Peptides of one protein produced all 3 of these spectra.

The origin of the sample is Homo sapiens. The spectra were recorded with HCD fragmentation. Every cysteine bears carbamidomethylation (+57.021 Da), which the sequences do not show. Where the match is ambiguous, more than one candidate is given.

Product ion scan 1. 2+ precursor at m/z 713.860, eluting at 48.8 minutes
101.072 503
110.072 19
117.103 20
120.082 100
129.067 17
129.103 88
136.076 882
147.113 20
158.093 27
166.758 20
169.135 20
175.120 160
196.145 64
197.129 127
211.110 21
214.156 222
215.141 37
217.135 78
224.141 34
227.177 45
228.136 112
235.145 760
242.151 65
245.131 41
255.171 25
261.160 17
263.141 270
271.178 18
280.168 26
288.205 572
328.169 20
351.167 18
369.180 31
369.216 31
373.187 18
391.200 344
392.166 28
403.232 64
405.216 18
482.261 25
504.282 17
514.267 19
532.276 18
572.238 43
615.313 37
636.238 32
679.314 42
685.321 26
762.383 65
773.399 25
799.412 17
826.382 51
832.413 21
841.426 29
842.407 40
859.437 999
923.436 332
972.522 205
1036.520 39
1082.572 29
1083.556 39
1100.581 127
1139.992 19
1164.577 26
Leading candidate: YVQLPFM(ox)EDLR
Match confidence: very strong
Interpreted peaks:
- y1, 175.120
- y2, 288.205
- y3, 403.232
- y4, 532.276
- y5, 679.314
- y6, 826.382
- y7, 923.436
- y8, 1036.520
- y9, 1164.577
- b2, 263.141
- b3, 391.200
- b4, 504.282
- y1-NH3, 158.093
- y2-NH3, 271.178
- y4-H2O, 514.267
- y5-CH4SO, 615.313
- y6-CH4SO, 762.383
- y7-CH4SO, 859.437
- y8-CH4SO, 972.522
- y9-CH4SO, 1100.581
- b2-H2O, 245.131
- b3-H2O, 373.187
- a2, 235.145
- internal-QL-CO, 214.156
- internal-VQ, 228.136
- internal-QL, 242.151
- internal-PFM(ox), 392.166
- internal-PFM(ox)ED, 636.238
- Q immonium, 101.072
- F immonium, 120.082
- Y immonium, 136.076

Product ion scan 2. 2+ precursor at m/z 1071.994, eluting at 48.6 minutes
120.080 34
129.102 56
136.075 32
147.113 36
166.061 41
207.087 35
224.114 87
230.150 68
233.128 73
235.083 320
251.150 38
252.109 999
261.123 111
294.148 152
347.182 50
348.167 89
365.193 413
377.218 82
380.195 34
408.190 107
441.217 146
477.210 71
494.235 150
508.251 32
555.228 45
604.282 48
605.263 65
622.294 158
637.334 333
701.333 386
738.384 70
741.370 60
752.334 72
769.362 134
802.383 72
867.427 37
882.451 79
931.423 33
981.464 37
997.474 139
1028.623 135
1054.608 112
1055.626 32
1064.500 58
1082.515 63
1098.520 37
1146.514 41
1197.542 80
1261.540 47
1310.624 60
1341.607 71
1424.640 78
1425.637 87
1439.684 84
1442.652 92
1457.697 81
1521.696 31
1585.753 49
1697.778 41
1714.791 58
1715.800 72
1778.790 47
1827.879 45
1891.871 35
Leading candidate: NHIEQFLDTNETPYFM(ox)K
Match confidence: very strong
Interpreted peaks:
- y1, 147.113
- y2, 294.148
- y3, 441.217
- y4, 604.282
- y5, 701.333
- y6, 802.383
- y7, 931.423
- y9, 1146.514
- y10, 1261.540
- y12, 1521.696
- y14, 1778.790
- y15, 1891.871
- b2, 252.109
- b3, 365.193
- b4, 494.235
- b5, 622.294
- b6, 769.362
- b7, 882.451
- b8, 997.474
- b9, 1098.520
- b11, 1341.607
- b12, 1442.652
- y1-H2O, 129.102
- y2-CH4SO, 230.150
- y3-CH4SO, 377.218
- y5-CH4SO, 637.334
- y6-CH4SO, 738.384
- y7-CH4SO, 867.427
- y8-CH4SO, 981.464
- y9-CH4SO, 1082.515
- y10-CH4SO, 1197.542
- y11-CH4SO, 1310.624
- y12-CH4SO, 1457.697
- y13-CH4SO, 1585.753
- y14-CH4SO, 1714.791
- y15-CH4SO, 1827.879
- b2-NH3, 235.083
- b3-H2O, 347.182
- b3-NH3, 348.167
- b4-NH3, 477.210
- b5-NH3, 605.263
- b6-NH3, 752.334
- b12-H2O, 1424.640
- b12-NH3, 1425.637
- a2, 224.114
- a6, 741.370
- internal-PY-CO, 233.128
- internal-HI, 251.150
- internal-PY, 261.123
- internal-HIE, 380.195
- internal-PYF, 408.190
- internal-HIEQ, 508.251
- internal-PYFM(ox), 555.228
- F immonium, 120.080
- Y immonium, 136.075
- y14-CH4SO isotope, 1715.800

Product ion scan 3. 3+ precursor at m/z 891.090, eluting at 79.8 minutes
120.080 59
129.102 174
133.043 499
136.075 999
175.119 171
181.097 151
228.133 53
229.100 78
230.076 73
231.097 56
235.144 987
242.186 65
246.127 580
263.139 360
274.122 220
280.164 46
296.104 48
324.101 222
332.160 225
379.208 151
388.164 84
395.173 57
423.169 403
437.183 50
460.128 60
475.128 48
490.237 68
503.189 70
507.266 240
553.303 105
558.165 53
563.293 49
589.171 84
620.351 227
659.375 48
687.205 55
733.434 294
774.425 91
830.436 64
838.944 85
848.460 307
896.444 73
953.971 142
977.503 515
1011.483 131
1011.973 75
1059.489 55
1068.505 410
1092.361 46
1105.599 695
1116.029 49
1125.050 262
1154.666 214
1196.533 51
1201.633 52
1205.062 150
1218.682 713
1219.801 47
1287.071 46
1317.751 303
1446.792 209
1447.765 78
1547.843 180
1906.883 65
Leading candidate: VYCLNDDDETEVLKEDIIQGFR
Match confidence: very strong
Interpreted peaks:
- y1, 175.119
- y3, 379.208
- y4, 507.266
- y5, 620.351
- y6, 733.434
- y7, 848.460
- y8, 977.503
- y9, 1105.599
- y9++, 553.303
- y10, 1218.682
- y11, 1317.751
- y11++, 659.375
- y12, 1446.792
- y13, 1547.843
- y13++, 774.425
- y14++, 838.944
- y16++, 953.971
- y17++, 1011.483
- y18++, 1068.505
- y19++, 1125.050
- y20++, 1205.062
- b2, 263.139
- b3, 423.169
- y4-NH3, 490.237
- a2, 235.144
- a3, 395.173
- internal-LN, 228.133
- internal-ND, 230.076
- internal-ET, 231.097
- internal-LK, 242.186
- internal-CL-CO, 246.127
- internal-CL, 274.122
- internal-YC-CO, 296.104
- internal-YC, 324.101
- internal-CLN, 388.164
- internal-YCL, 437.183
- internal-NDDD, 460.128
- internal-DDDE, 475.128
- internal-CLND, 503.189
- F immonium, 120.080
- C(cam) immonium, 133.043
- Y immonium, 136.075

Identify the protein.
X-ray repair cross-complementing protein 5 (XRCC5, P13010).

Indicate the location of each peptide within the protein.
VYCLNDDDETEVLKEDIIQGFR (294-315), YVQLPFMEDLR (421-431), NHIEQFLDTNETPYFMK (618-634).

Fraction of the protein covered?
The sequence coverage is 50 of 732 residues, equal to 7%.